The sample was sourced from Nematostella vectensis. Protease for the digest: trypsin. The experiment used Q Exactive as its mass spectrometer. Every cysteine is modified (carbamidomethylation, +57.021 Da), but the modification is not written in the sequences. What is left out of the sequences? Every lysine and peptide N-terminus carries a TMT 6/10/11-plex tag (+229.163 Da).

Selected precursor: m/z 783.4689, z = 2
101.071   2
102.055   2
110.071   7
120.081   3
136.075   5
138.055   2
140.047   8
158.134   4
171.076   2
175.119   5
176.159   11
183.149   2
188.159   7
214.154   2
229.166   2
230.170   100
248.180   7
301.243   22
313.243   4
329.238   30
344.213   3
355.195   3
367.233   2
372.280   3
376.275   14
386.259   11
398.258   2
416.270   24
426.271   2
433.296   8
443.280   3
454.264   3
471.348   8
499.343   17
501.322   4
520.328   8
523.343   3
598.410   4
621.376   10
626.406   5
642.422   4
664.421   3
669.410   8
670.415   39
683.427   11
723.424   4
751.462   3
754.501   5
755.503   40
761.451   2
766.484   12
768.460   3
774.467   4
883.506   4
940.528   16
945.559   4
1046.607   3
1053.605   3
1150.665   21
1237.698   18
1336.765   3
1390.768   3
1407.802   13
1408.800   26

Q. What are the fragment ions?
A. 376.28 -> y1, 433.30 -> y2, 520.33 -> y3, 621.38 -> y4, 883.51 -> y6, 940.53 -> y7, 1053.61 -> y8, 1150.67 -> y9, 1237.70 -> y10, 329.24 -> b1, 416.27 -> b2, 626.41 -> b4, 683.43 -> b5, 945.56 -> b7, 1046.61 -> b8, 398.26 -> b2-H2O, 301.24 -> a1, 598.41 -> a4, 774.47 -> parent-H2O++, 355.20 -> internal SPIG, 367.23 -> internal PIGV, 136.08 -> immonium Y, 230.17 -> cleaved tag

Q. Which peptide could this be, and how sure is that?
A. VSPIGVYTSGK
Confidence: very strong

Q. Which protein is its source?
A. DNA replication licensing factor MCM5 (NEMVEDRAFT_v1g238608, A7RIT1), residues 393 to 403.

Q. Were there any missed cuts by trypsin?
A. No, none.

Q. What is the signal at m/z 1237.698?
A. m/z 1237.698 is assigned as y10, that is, the last 10 residues (SPIGVYTSGK), charge 1+.